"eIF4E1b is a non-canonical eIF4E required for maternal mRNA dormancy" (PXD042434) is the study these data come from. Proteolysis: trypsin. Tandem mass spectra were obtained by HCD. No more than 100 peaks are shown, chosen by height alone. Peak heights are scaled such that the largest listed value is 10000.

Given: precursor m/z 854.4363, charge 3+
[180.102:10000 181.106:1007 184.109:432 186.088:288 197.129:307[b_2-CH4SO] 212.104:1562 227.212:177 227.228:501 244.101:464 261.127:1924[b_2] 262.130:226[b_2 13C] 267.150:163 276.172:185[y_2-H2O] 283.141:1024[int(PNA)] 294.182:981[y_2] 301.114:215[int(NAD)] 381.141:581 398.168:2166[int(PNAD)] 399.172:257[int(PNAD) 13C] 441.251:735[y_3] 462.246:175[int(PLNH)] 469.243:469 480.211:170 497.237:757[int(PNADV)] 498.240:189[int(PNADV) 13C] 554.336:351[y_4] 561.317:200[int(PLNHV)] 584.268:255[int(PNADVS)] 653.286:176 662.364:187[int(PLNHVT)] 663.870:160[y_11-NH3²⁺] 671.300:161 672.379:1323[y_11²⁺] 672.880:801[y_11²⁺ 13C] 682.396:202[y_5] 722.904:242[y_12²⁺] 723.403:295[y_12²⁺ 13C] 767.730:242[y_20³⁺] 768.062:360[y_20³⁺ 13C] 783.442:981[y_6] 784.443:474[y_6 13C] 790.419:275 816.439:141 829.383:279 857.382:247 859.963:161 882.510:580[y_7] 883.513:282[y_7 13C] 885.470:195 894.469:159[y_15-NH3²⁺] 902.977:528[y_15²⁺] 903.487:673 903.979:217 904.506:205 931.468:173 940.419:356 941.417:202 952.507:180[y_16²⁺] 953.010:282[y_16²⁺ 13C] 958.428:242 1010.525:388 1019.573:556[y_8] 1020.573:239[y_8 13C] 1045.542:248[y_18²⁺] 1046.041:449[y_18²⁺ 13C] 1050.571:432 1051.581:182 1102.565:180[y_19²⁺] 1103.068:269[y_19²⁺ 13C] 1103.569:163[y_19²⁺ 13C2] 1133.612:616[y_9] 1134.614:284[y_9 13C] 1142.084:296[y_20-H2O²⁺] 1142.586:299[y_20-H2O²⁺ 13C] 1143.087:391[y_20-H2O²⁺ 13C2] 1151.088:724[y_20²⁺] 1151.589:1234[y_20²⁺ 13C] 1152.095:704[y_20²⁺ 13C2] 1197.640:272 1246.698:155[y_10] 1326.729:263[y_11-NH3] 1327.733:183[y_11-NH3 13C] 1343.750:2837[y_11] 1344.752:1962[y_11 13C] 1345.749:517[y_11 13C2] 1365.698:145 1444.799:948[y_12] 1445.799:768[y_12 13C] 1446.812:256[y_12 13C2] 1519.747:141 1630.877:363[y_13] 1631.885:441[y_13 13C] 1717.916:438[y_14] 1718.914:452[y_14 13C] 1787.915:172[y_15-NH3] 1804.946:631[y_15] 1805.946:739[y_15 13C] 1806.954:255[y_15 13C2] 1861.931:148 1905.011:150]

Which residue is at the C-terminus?
K, lysine.

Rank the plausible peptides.
IM[+15.9949]PNADVSSWTPLNHVTQLFFK
Chance of being right: 0.99
Other candidates: none close